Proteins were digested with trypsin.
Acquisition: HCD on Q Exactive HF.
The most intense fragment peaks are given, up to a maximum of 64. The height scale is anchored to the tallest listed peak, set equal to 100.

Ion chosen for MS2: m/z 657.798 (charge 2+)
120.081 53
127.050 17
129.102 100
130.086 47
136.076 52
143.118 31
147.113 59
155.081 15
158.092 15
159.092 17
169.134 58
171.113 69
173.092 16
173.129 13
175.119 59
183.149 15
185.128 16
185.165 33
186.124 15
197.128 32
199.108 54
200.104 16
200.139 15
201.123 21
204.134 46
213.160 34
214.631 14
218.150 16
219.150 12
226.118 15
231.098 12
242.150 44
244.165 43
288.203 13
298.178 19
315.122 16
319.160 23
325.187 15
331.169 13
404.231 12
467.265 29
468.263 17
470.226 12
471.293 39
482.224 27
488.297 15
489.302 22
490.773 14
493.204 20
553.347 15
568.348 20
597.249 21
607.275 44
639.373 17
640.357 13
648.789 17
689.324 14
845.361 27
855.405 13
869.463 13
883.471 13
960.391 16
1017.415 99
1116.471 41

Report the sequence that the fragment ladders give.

The neutral mass calculated from the precursor m/z 657.798 and charge 2+ is 1313.581 Da.

The y series goes from the C-terminus, and its starting value is water plus a proton (19.018):
y1 147.113: +128.095 = K
y2 204.134: +57.021 = G
y3 319.160: +115.026 = D
y4 482.224: +163.064 = Y
y5 597.249: +115.025 = D
y7 845.361: +248.112 = a gap (could be F + T, in either order)
y8 960.391: +115.030 = D
y9 1017.415: +57.024 = G
y10 1116.471: +99.056 = V
Beyond the last y ion, up to the whole peptide (MH+): 198.12 = a gap (could be P + T, or V + V, in either order)

b ladder from the N-terminus, baseline proton = 1.007:
b2 199.108: +198.101 = a gap (could be P + T, in either order)
b3 298.178: +99.070 = V
b5 470.226: +172.048 = a gap (could be D + G, in either order)

That gives (198.101 Da)VGD(248.112 Da)DYDGK; these steps do not settle the rest.

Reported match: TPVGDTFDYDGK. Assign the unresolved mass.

TP accounts for the 198.101 gap (calc. 198.100).
TF accounts for the 248.112 gap (calc. 248.116).
Whole peptide: calculated 1313.578 Da, measured 1313.581.

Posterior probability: 99%
Identified fragments:
ion	m/z
y1-18	129.102
y9	1017.415
a2	171.113
y1	147.113
internal-PV-28	169.134
b2	199.108
immonium F	120.081
immonium Y	136.076
y1-17	130.086
y2	204.134
y11(2+)	607.275
y10	1116.471
internal-PV	197.128
y4	482.224
y7	845.361
y3	319.160
y5	597.249
b3	298.178
p-18(2+)	648.789
y8	960.391
y2-18	186.124
b5	470.226